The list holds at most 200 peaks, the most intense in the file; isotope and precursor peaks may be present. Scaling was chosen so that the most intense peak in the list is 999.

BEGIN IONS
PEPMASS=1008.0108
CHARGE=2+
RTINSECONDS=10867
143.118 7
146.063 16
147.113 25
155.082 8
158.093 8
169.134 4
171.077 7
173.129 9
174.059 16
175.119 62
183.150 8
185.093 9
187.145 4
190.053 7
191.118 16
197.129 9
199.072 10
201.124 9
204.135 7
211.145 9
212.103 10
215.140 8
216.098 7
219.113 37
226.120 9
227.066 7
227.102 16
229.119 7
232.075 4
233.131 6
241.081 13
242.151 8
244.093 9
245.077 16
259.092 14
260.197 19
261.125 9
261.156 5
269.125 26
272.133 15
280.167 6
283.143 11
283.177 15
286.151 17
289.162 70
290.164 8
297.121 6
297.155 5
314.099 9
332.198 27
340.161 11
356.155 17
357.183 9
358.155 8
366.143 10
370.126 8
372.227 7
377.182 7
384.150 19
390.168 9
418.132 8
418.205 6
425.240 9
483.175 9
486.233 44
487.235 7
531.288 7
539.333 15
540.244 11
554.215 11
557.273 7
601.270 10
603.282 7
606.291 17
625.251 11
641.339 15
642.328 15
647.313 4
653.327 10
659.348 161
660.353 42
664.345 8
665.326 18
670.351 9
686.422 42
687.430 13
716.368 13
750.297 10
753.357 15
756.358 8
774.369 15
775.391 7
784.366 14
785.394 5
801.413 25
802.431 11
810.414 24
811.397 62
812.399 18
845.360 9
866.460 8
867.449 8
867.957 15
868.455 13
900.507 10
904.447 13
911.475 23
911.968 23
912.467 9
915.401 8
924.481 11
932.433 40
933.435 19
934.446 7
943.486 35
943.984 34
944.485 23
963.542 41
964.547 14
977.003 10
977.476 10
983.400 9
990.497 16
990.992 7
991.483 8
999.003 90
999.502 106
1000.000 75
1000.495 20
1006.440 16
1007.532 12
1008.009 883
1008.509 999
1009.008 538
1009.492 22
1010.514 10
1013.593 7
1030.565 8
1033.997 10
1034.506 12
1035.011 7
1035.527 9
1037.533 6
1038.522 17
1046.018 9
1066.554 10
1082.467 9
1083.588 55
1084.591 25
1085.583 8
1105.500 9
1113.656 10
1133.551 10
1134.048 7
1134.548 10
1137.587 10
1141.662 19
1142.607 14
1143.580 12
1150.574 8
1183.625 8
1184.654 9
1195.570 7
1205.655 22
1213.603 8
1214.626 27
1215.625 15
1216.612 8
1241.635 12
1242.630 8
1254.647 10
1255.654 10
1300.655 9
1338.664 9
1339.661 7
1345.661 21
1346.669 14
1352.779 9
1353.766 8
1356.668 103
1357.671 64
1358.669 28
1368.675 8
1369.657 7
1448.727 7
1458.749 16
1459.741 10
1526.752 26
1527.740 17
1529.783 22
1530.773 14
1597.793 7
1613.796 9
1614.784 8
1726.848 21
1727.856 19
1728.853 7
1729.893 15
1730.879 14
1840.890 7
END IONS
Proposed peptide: ERAEALMMPLVDQLENR [99%]
Modified residues: none
Theoretical neutral mass: 2013.9976 Da
Protein: HEAT repeat-containing protein 1 (HEATR1, Q9H583)
Precursor neutral mass: 2014.007 Da
Order taken from the database: P9-V11
Marked peaks: y1-17 = 158.093; y1 = 175.119; internal PL-28 = 183.150; internal PL = 211.145; internal DQ-28 = 216.098; internal QL = 242.151; internal DQ = 244.093; b2-17 = 269.125; y2-17 = 272.133; b2 = 286.151; y2 = 289.162; y2+i = 290.164; b3-17 = 340.161; b3 = 357.183; y3 = 418.205; internal PLVD = 425.240; b4 = 486.233; b4+i = 487.235; y4 = 531.288; b5-17 = 540.244; b5 = 557.273; y5-18 = 641.339; y5-17 = 642.328; b6-17 = 653.327; y5 = 659.348; y5+i = 660.353; b6 = 670.351; y6-18 = 756.358; y6 = 774.369; b7-17 = 784.366; b8-17 = 915.401; b8 = 932.433; b8+i = 933.435; b8+2i = 934.446; y16(2+) = 943.486; y16(2+)+i = 943.984; y16(2+)+2i = 944.485; p-18(2+) = 999.003; p-18(2+)+i = 999.502; p-18(2+)+2i = 1000.000; p-18(2+)+3i = 1000.495; p(2+) = 1008.009; p(2+)+i = 1008.509; p(2+)+2i = 1009.008; y9-17 = 1066.554; y9 = 1083.588; y9+i = 1084.591; y10 = 1214.626; y10+i = 1215.625; b11 = 1241.635; b11+i = 1242.630; b12-18 = 1338.664; b12-18+i = 1339.661; y11 = 1345.661; y11+i = 1346.669; b12 = 1356.668; b12+i = 1357.671; b12+2i = 1358.669; y12 = 1458.749; y12+i = 1459.741; y13 = 1529.783; b14 = 1597.793; b15 = 1726.848; b15+i = 1727.856; b15+2i = 1728.853; b16 = 1840.890

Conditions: This one is from Homo sapiens. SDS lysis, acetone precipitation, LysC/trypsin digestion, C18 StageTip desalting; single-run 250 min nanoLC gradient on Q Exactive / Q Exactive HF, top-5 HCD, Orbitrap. The sample: material: cell line; strain: OVCAR5. Enzymatic digestion was performed using trypsin. Fragmentation was done with HCD.